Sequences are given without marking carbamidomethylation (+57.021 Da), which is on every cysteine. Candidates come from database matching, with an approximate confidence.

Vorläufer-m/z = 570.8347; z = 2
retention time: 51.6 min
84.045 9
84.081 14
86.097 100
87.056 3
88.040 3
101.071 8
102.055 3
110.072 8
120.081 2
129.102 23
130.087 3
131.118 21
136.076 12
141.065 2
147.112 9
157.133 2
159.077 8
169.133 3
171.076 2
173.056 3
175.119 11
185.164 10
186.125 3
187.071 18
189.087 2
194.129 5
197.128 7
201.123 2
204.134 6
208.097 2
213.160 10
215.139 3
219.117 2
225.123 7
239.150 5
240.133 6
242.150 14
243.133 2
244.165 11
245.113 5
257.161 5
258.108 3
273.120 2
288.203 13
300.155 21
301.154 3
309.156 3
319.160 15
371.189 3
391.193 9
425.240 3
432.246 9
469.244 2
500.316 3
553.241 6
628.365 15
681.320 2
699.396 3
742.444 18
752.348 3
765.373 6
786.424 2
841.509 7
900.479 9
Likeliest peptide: GEIVLEQKPK 0.99
PTMs: none
Monoisotopic mass: 1139.6550 Da
Share of listed intensity explained: 49%
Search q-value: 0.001
Order not shown by the fragments: G1-E2, L5-E6, Q7-K8
Identified fragments:
147.112: y1
244.165: y2
500.316: y4
742.444: y6
841.509: y7
187.071: b2
300.155: b3
129.102: y1-H2O
130.087: y1-NH3
159.077: a2
371.189: LEQ internal
84.045: Imm-E-H2O
84.081: Imm-K-NH3
86.097: Imm-L/I
101.071: Imm-Q
102.055: Imm-E

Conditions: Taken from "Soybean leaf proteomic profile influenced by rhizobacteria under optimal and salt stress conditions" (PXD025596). In terms of species, the sample is from Glycine max. The proteins were cleaved with trypsin. Spectra were acquired on Q Exactive HF.